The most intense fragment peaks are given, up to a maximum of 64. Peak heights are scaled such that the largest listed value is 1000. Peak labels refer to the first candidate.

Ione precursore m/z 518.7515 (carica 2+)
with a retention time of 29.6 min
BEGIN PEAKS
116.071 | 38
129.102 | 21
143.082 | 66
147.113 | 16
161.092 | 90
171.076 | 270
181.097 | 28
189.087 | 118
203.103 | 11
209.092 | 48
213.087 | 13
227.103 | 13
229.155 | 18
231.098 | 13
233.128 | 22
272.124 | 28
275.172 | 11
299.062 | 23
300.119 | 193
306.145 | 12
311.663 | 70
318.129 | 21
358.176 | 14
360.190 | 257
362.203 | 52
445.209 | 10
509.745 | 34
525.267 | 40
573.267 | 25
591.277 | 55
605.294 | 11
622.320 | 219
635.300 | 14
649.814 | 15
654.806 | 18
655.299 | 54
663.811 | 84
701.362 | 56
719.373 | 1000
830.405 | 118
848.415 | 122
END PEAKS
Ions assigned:
y1 +K: 147.113
y2 +Q: 275.172
y3 +S: 362.203
y4 +Y: 525.267
y5 +P: 622.320
y5^2+: 311.663
y6 +P: 719.373
y6^2+: 360.190
y7 +E: 848.415
b2 +ST: 189.087
b3 +E: 318.129
y1-H2O: 129.102
y5-NH3: 605.294
y6-H2O: 701.362
y7-H2O: 830.405
b2-H2O: 171.076
b3-H2O: 300.119
a2: 161.092
parent-H2O^2+: 509.745
internal-TE-CO: 203.103
internal-EP-H2O: 209.092
internal-TE-H2O: 213.087
internal-EP: 227.103
internal-TE: 231.098
internal-PPY: 358.176
internal-PPYS: 445.209
internal-PPYSQ: 573.267
Ranking:
1. STEPPYSQK: 99%
Modifications: none
Theoretical neutral mass: 1035.4873 Da
Matched intensity: 86%
Bonds covered: 7 of 8
Measured neutral mass: 1035.488 Da

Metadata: The sample under study is from Homo sapiens. Experimental condition: extract: HLA-I bound peptides (immunoprecipitation). The peptides went into the measurement without being digested by a protease. Instrument: Orbitrap Fusion Lumos; fragmentation: HCD.